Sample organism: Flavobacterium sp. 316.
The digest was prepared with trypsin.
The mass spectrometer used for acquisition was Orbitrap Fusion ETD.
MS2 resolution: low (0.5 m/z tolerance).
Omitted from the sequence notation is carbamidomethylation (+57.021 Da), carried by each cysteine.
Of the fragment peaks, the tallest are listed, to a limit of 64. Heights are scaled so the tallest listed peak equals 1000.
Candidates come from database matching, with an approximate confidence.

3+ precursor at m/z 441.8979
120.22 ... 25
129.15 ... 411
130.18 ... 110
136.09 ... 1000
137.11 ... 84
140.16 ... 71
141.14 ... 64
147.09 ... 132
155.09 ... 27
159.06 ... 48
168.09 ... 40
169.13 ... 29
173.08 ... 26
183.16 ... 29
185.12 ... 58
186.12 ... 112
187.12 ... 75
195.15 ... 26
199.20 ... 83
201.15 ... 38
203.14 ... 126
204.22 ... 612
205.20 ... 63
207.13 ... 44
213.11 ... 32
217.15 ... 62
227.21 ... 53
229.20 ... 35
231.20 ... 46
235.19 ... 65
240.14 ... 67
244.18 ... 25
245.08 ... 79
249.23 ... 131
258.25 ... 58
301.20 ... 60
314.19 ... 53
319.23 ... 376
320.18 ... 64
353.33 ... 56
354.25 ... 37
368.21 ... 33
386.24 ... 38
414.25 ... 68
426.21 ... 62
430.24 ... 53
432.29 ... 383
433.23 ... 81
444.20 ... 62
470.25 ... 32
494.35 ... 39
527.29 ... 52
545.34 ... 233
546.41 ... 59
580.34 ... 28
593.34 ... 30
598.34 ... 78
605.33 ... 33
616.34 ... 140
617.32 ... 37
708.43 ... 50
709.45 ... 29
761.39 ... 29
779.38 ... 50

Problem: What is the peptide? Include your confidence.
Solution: GEKETAYILDGK
Est. probability: 99%
Alternatives: n/a

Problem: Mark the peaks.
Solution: [(129.15, "y1-H2O"), (136.09, "imm. Y"), (147.09, "y1"), (186.12, "y2-H2O"), (204.22, "y2"), (301.20, "y3-H2O"), (319.23, "y3"), (414.25, "y4-H2O"), (426.21, "b4-H2O"), (432.29, "y4"), (433.23, "y4 iso1"), (444.20, "b4"), (545.34, "y5 or b5"), (598.34, "b6-H2O"), (616.34, "b6"), (617.32, "b6 iso1"), (708.43, "y6"), (709.45, "y6 iso1")]

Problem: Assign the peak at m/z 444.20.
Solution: m/z 444.20 = b4; the first 4 residues (GEKE), charge 1+.

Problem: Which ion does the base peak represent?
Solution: Ion: imm. Y. m/z: 136.09. Corresponds to the immonium ion of tyrosine.

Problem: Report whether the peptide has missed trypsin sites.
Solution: n = 1; after K3.

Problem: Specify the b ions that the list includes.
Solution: b4 and b6.